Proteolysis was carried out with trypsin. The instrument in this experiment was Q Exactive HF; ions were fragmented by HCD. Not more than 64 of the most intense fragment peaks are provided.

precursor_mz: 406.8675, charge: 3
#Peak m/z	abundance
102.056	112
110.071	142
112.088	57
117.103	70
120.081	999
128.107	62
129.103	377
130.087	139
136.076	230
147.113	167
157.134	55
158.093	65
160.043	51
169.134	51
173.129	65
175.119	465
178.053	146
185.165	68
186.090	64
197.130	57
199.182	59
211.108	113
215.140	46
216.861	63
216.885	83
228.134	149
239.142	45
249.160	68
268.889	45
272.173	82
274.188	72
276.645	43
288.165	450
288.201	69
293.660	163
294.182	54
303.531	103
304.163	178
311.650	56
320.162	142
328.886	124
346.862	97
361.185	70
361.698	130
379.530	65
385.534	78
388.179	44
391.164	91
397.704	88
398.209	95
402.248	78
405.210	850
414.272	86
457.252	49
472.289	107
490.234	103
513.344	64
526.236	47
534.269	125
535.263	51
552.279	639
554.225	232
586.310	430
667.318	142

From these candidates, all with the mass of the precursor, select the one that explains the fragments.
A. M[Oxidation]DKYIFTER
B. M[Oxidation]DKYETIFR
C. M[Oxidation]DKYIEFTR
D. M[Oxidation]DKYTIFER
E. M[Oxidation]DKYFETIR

A, namely M[Oxidation]DKYIFTER. The b and y ion matches total 8 for A, 3 for B, 6 for C, 4 for D and 4 for E.

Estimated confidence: 99%
Annotation: y1 175.119, y2 304.163, y3 405.210, y4 552.279, y4++ 276.645, b3 391.164, b4 554.225, b5 667.318, y1-NH3 158.093, y3-NH3 388.179, y4-H2O 534.269, b4-CH4SO 490.234, a4 526.236, precursor-CH4SO+++ 385.534, immonium E 102.056, immonium R-NH3 112.088, immonium F 120.081, immonium Y 136.076